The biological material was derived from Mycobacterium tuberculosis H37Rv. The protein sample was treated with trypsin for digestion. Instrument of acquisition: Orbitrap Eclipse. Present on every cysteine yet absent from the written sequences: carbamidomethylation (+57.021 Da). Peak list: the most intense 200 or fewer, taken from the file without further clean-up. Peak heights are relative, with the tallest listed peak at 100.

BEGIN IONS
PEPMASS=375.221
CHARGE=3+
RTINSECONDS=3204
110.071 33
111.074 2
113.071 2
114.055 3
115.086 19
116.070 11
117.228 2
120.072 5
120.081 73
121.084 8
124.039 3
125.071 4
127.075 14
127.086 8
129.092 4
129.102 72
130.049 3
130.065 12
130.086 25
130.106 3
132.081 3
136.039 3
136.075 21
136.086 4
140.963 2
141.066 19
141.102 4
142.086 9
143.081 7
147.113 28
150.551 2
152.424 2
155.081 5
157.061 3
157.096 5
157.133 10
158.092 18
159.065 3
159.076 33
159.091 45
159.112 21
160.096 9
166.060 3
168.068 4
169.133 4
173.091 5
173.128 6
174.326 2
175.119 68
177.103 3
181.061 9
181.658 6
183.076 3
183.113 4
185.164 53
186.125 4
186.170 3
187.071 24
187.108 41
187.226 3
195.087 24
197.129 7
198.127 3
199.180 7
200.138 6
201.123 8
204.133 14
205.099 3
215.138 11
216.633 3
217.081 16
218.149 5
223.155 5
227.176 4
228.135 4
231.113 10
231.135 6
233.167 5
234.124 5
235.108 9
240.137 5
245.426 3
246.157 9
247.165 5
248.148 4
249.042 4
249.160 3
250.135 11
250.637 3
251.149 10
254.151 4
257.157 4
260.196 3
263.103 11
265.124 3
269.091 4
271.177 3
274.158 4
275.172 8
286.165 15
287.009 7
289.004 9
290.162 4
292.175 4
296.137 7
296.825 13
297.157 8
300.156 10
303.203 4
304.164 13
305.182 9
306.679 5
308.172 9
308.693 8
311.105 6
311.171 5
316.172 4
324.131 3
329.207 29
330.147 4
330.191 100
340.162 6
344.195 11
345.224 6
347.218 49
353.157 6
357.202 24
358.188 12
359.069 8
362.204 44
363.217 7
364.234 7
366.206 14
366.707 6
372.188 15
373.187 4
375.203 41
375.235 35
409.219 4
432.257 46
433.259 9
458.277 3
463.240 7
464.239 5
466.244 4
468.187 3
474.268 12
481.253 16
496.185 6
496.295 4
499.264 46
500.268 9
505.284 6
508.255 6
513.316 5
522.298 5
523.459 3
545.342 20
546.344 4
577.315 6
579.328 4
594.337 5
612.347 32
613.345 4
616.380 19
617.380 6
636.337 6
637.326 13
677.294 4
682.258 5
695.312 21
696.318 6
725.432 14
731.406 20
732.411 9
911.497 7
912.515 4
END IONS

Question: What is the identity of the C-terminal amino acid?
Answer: Lysine, symbol K.

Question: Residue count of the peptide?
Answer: Residue count: 11.

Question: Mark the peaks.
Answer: y1 = 147.113, y2 = 204.133, y3 = 305.182, y4 = 362.204, y5 = 499.264, y5++ = 250.135, y6 = 612.347, y6++ = 306.679, y7 = 725.432, y7++ = 363.217, y9 = 911.497, y1-H2O = 129.102, y1-NH3 = 130.086, y2-H2O = 186.125, y2-NH3 = 187.108, y4-H2O = 344.195, y4-NH3++ = 173.091, y5-H2O = 481.253, y6-H2O = 594.337, a2 = 185.164, HGT internal = 296.137, GEI internal = 300.156, LHG internal = 308.172, HGTG internal = 353.157, ILH internal = 364.234, LHGT internal = 409.219, Imm-H = 110.071, Imm-H isotope = 111.074, a2 isotope = 186.170, y5++ isotope = 250.637, y5 isotope = 500.268, y6 isotope = 613.345

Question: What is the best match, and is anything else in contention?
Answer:
- LVGEILHGTGK | 99%